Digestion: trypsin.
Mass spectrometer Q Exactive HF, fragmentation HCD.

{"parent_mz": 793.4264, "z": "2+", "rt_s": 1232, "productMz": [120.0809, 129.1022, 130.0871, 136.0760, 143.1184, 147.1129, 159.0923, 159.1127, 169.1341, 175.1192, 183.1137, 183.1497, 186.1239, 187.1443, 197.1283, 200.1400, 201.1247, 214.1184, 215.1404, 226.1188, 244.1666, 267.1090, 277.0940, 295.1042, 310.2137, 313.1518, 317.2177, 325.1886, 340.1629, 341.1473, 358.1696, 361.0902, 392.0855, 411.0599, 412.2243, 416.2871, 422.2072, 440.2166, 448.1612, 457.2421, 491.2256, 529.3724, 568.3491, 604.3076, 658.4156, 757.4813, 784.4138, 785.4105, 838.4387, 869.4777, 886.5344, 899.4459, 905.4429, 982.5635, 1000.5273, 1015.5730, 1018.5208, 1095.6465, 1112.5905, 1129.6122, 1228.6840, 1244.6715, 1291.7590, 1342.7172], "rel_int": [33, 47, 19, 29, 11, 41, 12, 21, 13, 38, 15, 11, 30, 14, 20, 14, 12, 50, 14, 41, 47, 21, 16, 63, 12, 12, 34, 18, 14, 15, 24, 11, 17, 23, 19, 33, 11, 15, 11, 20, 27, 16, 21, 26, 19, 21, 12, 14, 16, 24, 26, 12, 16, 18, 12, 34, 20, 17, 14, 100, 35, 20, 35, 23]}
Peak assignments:
y1 +K 147.1129
y3 +GI 317.2177
y4 +V 416.2871
y5 +I 529.3724
y6 +E 658.4156
y7 +V 757.4813
y8 +E 886.5344
y9 +E 1015.5730
y10 +N 1129.6122
y11 +V 1228.6840
y12 +N 1342.7172
b4 358.1696
b5 +V 457.2421
y1-H2O 129.1022
y1-NH3 130.0871
y10-NH3 1112.5905
b3-H2O 226.1188
b4-H2O 340.1629
b4-NH3 341.1473
b5-NH3 440.2166
prec-H2O²⁺ 784.4138
Interpretation: GSVNVNEEVEIVGIK
Estimated probability: 0.99
Explained intensity: 40%
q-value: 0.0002
Precursor neutral mass: 1584.838 Da